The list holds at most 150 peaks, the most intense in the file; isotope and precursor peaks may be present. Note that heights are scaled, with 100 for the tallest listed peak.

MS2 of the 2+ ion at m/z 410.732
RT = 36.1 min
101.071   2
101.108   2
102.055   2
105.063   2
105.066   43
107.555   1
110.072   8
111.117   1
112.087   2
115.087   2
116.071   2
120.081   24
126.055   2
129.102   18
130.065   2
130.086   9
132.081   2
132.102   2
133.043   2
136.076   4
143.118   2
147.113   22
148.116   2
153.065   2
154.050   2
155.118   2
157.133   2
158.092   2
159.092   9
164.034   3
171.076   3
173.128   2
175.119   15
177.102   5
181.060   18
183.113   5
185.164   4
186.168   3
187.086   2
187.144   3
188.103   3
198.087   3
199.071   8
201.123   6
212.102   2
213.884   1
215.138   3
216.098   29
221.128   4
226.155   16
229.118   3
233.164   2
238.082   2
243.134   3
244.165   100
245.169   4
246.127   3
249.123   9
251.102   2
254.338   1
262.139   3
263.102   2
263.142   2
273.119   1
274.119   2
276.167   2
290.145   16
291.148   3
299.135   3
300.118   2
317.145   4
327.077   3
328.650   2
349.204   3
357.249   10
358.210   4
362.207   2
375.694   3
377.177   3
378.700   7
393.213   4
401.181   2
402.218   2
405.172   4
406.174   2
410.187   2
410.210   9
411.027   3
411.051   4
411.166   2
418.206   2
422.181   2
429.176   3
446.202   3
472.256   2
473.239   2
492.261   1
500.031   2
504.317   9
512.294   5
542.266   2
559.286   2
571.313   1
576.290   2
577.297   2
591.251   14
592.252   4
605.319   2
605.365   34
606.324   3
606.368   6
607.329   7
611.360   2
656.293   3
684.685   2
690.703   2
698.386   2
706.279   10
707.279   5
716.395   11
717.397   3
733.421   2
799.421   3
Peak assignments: 147.113 y1 +K, 244.165 y2 +P, 357.249 y3 +L, 504.317 y4 +F, 605.365 y5 +T, 733.421 y6 +Q, 216.098 b2 +SQ, 317.145 b3 +T, 129.102 y1-H2O, 130.086 y1-NH3, 226.155 y2-H2O, 716.395 y6-NH3, 358.210 y6-H2O^2, 198.087 b2-H2O, 199.071 b2-NH3, 299.135 b3-H2O, 300.118 b3-NH3, 446.202 b4-H2O, 559.286 b5-H2O, 188.103 a2, 402.218 parent-NH3^2, 221.128 internal TF-CO, 249.123 internal TF, 362.207 internal TFL, 101.071 immonium Q, 101.108 immonium K, 120.081 immonium F, 148.116 y1 isotope, 245.169 y2 isotope, 606.368 y5 isotope, 717.397 y6-NH3 isotope
Candidate peptides:
1. SQTFLPK - 99%
Modified residues: none
Chemical formula: C38H61N9O11
Monoisotopic mass: 819.4491 Da
Matched intensity: 49%
Bond coverage: 6 of 6
Order taken from the database: none

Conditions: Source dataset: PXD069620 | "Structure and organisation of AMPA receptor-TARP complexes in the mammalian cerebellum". Species of origin: Sus scrofa domesticus. Recorded for this sample: material: cerebellar synaptosome AMPA receptor complexes; treatment: GluA4 nanobody (Nb74) pull-down. Enzyme used for proteolysis: trypsin. Instrument: Q Exactive Plus, HCD.